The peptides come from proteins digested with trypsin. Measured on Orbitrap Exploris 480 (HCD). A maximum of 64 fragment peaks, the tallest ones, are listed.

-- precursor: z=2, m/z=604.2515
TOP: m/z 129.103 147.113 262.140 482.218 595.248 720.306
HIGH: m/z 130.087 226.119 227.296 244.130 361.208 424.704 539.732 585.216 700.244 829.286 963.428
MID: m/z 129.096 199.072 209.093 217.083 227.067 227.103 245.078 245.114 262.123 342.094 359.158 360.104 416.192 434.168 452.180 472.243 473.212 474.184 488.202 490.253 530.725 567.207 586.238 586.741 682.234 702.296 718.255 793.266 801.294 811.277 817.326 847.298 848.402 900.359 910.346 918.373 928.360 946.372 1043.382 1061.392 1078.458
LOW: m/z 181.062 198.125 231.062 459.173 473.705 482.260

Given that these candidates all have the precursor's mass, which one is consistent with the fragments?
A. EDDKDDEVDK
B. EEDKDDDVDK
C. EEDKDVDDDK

The answer is A. Matched b and y ion counts: 18 for A, 8 for B and 6 for C.

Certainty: very strong
Fragment matches:
y1-H2O 129.103
y1-NH3 130.087
y1 147.113
a2 217.083
b2-H2O 227.067
int. DD 231.062
y2-H2O 244.130
b2 245.078
y2-NH3 245.114
y2 262.140
b3-H2O 342.094
int. DDK 359.158
b3 360.104
y3 361.208
y7-NH3++ 416.192
y7++ 424.704
int. DDEV 459.173
y4-H2O 472.243
y8-H2O++ 473.212
y8-NH3++ 473.705
int. DDKD 474.184
y8++ 482.218
b4 488.202
y4 490.253
y9-H2O++ 530.725
y9++ 539.732
b5-H2O 585.216
prec-H2O++ 595.248
b6-H2O 700.244
y6-H2O 702.296
b6 718.255
y6 720.306
b7-H2O 829.286
b7 847.298
y7 848.402
a8 918.373
b8-H2O 928.360
b8 946.372
y8 963.428
b9-H2O 1043.382
b9 1061.392
y9 1078.458